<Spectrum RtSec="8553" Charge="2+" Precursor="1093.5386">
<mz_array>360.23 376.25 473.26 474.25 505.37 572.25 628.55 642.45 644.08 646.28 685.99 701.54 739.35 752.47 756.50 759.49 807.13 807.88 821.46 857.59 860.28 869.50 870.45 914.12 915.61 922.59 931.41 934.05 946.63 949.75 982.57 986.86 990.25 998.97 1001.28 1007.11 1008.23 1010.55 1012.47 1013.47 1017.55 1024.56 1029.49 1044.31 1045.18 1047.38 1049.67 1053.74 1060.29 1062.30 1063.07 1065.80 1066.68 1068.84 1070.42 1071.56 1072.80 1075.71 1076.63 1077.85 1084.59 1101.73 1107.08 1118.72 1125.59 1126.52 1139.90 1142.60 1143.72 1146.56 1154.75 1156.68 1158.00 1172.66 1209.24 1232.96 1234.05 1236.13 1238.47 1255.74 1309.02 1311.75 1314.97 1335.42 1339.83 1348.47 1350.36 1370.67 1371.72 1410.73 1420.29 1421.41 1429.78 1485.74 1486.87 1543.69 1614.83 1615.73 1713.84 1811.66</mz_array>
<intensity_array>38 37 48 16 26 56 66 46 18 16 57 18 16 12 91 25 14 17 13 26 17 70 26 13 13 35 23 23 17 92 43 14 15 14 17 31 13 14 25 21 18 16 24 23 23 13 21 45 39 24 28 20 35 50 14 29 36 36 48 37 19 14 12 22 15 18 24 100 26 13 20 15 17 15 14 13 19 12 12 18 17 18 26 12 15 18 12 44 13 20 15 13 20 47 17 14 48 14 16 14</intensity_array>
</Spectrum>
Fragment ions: 360.23 [b3] | 376.25 [y1] | 473.26 [b4] | 474.25 [b4+i] | 505.37 [y2] | 572.25 [b5] | 628.55 [y8²⁺] | 642.45 [y3] | 685.99 [y9²⁺] | 739.35 [y4-NH3] | 756.50 [y4] | 807.88 [y11²⁺] | 857.59 [y12²⁺] | 869.50 [y5] | 870.45 [y5+i] | 914.12 [y13²⁺] | 931.41 [b8] | 949.75 [y14²⁺] | 982.57 [y6] | 1007.11 [y15²⁺] | 1044.31 [b9] | 1084.59 [parent-H2O²⁺] | 1125.59 [y7-NH3] | 1142.60 [y7] | 1143.72 [y7+i] | 1255.74 [y8] | 1370.67 [y9] | 1371.72 [y9+i] | 1485.74 [y10] | 1486.87 [y10+i] | 1614.83 [y11] | 1615.73 [y11+i] | 1713.84 [y12]
Candidates:
1. [Acetyl]-MDALVEDDIC[Carbamidomethyl]ILNHEK[TMT6plex]: 99%
Modified residues: acetylation on the N-terminus, carbamidomethylation on C10 and a TMT 6/10/11-plex tag on K16; Monoisotopic mass: 2185.0598 Da; Matched intensity: 48%; Backbone bonds with an ion: 15 of 15; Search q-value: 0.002; Species: Homo sapiens; Neutral mass: 2185.063 Da

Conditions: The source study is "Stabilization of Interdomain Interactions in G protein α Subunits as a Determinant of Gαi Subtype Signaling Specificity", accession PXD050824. Organism of origin: Homo sapiens. The proteins underwent trypsin digestion. The instrument was Orbitrap Fusion, and the fragmentation method was CID. Low-resolution MS/MS; allow 0.5 m/z on fragment masses.